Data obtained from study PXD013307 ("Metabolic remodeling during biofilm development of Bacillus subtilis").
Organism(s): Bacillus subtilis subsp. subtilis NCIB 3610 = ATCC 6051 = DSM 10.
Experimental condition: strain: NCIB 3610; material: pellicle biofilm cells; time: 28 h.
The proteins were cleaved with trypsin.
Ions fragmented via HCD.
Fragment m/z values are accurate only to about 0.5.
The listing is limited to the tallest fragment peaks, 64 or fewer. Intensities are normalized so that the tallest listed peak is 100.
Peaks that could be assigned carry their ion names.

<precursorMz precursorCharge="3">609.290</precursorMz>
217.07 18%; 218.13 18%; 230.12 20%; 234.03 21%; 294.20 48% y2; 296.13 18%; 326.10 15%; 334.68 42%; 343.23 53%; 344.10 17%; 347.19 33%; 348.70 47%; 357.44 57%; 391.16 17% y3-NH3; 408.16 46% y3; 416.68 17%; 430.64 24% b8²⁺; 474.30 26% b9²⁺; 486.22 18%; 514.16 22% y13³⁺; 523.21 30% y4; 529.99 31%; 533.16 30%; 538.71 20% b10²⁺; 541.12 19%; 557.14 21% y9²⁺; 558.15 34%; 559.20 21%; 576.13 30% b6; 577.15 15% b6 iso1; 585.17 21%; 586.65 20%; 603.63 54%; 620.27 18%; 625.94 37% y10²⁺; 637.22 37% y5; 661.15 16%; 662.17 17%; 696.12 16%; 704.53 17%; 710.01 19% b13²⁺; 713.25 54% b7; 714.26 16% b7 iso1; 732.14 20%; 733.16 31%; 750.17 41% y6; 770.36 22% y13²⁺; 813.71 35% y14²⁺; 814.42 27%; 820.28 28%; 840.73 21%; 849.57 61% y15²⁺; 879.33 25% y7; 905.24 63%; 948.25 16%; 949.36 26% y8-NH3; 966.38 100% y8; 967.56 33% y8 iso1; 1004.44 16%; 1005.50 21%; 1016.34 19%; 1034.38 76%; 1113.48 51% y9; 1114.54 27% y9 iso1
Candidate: KASMGTHFSELNDNFK
Estimated probability: 99%
Competing matches: none
Mods: none
Molecular formula: C79H120N22O26S
Matched intensity: 46%
Backbone bonds with an ion: 12 of 15
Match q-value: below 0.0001
Source protein: N-acetyl-gamma-glutamyl-phosphate reductase (argC, P23715)
Position in protein: 186-201
Measured neutral mass: 1824.848 Da
Order taken from the database: M4-T6, F15-K16